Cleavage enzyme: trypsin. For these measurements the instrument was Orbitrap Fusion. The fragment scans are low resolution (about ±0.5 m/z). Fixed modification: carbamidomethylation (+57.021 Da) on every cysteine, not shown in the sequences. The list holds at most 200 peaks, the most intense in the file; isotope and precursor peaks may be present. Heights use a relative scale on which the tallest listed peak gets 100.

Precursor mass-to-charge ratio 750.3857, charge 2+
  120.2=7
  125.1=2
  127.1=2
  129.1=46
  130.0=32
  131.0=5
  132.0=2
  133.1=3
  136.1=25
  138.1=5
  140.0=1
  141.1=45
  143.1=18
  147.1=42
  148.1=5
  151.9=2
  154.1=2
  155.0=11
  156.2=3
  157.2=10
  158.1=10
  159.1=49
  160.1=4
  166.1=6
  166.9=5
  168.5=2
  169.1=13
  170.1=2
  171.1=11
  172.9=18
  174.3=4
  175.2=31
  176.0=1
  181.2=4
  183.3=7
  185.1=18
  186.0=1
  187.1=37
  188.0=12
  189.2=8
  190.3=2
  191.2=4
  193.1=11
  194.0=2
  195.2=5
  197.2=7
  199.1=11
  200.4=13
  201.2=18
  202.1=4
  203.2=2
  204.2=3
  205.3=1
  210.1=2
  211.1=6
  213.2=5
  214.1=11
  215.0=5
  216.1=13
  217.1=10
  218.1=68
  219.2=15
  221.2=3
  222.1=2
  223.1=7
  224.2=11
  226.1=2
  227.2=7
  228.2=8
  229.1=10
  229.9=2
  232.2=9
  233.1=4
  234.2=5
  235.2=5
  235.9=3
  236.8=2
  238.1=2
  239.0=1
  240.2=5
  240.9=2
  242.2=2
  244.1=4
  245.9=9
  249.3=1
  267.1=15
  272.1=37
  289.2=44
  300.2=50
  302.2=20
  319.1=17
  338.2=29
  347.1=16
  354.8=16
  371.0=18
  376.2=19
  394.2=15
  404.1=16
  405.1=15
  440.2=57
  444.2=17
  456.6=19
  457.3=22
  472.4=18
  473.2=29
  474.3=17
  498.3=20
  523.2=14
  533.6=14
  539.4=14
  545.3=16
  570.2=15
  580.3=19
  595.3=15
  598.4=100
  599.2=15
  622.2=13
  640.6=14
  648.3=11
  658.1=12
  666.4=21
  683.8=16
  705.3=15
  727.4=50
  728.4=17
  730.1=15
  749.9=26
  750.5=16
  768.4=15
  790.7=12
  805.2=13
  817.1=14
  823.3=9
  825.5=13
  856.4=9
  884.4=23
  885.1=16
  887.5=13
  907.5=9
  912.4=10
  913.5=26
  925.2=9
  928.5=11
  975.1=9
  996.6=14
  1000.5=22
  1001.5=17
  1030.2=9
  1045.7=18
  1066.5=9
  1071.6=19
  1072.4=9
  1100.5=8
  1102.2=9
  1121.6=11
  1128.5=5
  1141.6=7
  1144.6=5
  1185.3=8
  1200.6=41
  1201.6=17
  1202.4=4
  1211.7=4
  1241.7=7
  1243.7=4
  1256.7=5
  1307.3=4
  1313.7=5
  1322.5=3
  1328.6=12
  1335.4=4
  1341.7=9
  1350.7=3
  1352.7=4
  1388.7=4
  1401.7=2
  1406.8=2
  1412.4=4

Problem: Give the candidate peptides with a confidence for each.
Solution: LWEASWEPGAVVR
Match confidence: 99%

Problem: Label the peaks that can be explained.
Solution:
  157.2 y1-H2O
  159.1 W immonium
  175.2 y1
  272.1 a2
  300.2 b2
  444.2 y4
  457.3 y8²⁺
  598.4 y6
  599.2 y6 M+1
  727.4 y7
  728.4 y7 M+1
  884.4 b7-H2O
  913.5 y8
  1000.5 y9
  1001.5 y9 M+1
  1071.6 y10
  1072.4 y10 M+1
  1200.6 y11
  1201.6 y11 M+1